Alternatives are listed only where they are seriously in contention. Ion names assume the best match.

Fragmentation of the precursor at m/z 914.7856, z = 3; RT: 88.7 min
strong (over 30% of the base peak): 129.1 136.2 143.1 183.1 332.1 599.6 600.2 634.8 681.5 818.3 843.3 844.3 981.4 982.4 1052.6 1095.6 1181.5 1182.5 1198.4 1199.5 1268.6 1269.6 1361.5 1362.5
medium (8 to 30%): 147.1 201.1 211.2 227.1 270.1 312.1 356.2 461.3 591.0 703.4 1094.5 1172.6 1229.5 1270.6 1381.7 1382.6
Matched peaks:
mz,ion
147.1,y1
332.1,y3
461.3,y4
703.4,y6
818.3,y7
981.4,y8
1094.5,y9
1181.5,y10
1268.6,y11
634.8,y11++
1381.7,y12
1229.5,y21++
843.3,b8
1198.4,b11
599.6,b11++
1361.5,b12
681.5,b12++
143.1,a2 or b3++
136.2,imm. Y
844.3,b8 isotope
1182.5,y10 isotope
1199.5,b11 isotope
1362.5,b12 isotope
Peptide: GINDSKDLPEEYLSSIYDEIEGKK (very strong, 99%)
Molecular formula: C120H188N28O45
Theoretical neutral mass: 2741.3283 Da
Mass error: +2.4 ppm
Bond coverage: 13 of 23
Protein match: Brefeldin A-inhibited guanine nucleotide-exchange protein 2 (Arfgef2, A2A5R2)
Residues: 810-833
Measured neutral mass: 2741.335 Da

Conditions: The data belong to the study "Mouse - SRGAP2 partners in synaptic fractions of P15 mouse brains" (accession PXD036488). Sample: Mus musculus. Experimental condition: strain: Swiss; material: brain synaptic membrane fraction; time: postnatal day 15; extract: co-immunoprecipitation, on-bead tryptic digest. The enzyme used for digestion was trypsin. Instrument: Orbitrap Fusion, HCD. The fragment scans are low resolution (about ±0.5 m/z).